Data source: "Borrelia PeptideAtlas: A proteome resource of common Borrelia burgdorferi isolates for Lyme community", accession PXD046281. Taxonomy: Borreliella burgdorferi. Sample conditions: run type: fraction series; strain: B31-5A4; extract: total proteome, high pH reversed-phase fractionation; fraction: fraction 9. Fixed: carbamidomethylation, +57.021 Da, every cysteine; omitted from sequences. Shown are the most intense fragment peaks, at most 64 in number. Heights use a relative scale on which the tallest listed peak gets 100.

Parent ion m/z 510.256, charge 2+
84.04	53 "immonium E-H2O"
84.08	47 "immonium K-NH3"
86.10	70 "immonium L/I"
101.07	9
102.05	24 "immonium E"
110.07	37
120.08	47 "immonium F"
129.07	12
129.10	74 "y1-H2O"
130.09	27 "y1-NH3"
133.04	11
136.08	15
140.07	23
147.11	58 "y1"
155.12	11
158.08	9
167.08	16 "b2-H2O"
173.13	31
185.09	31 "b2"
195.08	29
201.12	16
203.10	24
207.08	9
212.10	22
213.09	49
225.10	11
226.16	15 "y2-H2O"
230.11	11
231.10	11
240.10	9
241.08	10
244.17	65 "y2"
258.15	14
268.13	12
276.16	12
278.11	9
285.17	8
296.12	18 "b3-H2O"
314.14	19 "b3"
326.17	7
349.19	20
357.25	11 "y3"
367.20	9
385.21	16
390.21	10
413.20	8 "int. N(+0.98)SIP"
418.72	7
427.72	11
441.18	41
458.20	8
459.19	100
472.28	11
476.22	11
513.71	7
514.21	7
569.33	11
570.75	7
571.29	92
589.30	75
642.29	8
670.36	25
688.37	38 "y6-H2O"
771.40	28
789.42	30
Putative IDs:
- PSEFN(+0.98)SIPK	very high
Modifications: deamidation on N5; Elemental formula: C46H70N10O16; Share of listed intensity explained: 39%; Bonds covered: 5 of 8; Precursor neutral mass: 1018.497 Da